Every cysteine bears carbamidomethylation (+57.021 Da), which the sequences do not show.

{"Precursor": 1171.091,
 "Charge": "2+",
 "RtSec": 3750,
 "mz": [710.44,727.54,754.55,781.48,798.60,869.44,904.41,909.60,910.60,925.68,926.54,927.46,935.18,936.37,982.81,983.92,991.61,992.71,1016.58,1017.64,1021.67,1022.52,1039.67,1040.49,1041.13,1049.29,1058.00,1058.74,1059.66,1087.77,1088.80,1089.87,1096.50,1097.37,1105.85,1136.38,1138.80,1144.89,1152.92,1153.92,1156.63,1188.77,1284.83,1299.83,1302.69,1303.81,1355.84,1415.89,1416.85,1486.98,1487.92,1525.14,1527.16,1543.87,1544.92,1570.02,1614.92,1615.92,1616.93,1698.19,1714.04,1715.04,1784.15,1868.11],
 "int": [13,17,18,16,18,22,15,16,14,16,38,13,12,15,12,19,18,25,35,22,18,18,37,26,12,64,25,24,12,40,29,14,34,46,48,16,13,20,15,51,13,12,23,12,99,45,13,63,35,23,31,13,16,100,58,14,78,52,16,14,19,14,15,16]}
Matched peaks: 754.55 y7, 869.44 y8, 1016.58 y9, 1087.77 y10, 1188.77 y11, 1302.69 y12, 1415.89 y13, 1486.98 y14, 1543.87 y15, 1614.92 y16, 1714.04 y17, 727.54 b7, 798.60 b8, 926.54 b10, 1039.67 b11, 991.61 b20 2+, 710.44 b7-NH3, 781.48 b8-NH3, 909.60 b10-NH3, 1021.67 b11-H2O, 1049.29 b21 2+ or y21-H2O 2+, 1105.85 b22 2+ or y22-H2O 2+, 927.46 b10 13C, 1017.64 y9 13C, 1040.49 b11 13C, 1088.80 y10 13C, 1303.81 y12 13C, 1416.85 y13 13C, 1544.92 y15 13C, 1615.92 y16 13C, 1715.04 y17 13C
Top candidate: LINDGDVAGAINTAFDHTGVDIL
Confidence: 0.99
PTMs: none
Explained intensity: 64%
Bonds covered: 12 of 22
Protein match: Fructose-1,6-bisphosphatase class 2 (glpX, Q03224)
Order not shown by the fragments: L1-D6, H17-V20, D21-L23

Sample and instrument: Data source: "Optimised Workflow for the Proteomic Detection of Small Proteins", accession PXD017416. The origin of the sample is Bacillus subtilis subsp. subtilis str. 168. Experimental condition: strain: 168 trp+; material: cells (intracellular proteins); extract: Lys-C digest; method: LTQ Orbitrap Elite, CID. The fragments were produced by CID. MS2 resolution: low (0.5 m/z tolerance).